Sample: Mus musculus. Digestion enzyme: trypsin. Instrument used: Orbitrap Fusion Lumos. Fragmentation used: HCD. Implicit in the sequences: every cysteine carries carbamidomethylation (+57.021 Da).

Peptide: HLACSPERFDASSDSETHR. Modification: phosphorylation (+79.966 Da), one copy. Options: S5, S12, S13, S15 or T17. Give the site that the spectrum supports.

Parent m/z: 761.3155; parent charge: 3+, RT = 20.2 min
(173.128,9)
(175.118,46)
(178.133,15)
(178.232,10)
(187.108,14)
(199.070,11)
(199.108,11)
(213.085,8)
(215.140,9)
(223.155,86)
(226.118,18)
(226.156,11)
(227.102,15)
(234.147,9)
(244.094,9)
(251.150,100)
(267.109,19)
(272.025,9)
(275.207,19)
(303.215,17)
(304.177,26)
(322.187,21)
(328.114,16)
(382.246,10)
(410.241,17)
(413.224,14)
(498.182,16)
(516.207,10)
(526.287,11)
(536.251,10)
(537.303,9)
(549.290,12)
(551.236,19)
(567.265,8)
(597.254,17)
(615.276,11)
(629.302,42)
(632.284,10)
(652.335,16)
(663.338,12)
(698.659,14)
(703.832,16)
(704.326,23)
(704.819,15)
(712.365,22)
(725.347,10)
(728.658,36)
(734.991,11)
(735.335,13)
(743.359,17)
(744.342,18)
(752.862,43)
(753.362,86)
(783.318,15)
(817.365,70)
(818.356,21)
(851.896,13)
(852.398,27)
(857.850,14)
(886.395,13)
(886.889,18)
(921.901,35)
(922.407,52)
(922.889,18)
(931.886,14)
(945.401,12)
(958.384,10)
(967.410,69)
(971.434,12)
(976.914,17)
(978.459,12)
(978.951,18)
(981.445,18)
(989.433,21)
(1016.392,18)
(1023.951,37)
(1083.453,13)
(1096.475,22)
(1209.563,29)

Supporting ion data: y12(2+) at 704.326, y14(2+) at 817.365 and y9 at 989.433. Fit: S5, not S12. Modification at S5 explains y12(2+) at 704.326, y14(2+) at 817.365 and y9 at 989.433; modification at S13 does not. The modification must be on S5, not on S15, to fit y5 at 629.302, y12(2+) at 704.326 and y14(2+) at 817.365. The peptide is HLACS(+79.97)PERFDASSDSETHR; the site is S5.

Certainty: 99%
Annotation:
175.118	y1 +R
413.224	y3 +TH
629.302	y5 +SE
744.342	y6 +D
989.433	y9 +ASS
704.326	y12(2+) +RFD
817.365	y14(2+) +PE
1016.392	y17(2+) +ACS(+79.97)
251.150	b2 +HL
322.187	b3 +A
516.207	b8(2+)
971.434	y9-H2O
931.886	y16-H3PO4(2+)
967.410	y17-H3PO4(2+)
1023.951	y18-H3PO4(2+)
304.177	b3-H2O
551.236	b5-H3PO4
223.155	a2
728.658	precursor-H3PO4(3+)
199.108	PE-CO internal
227.102	PE internal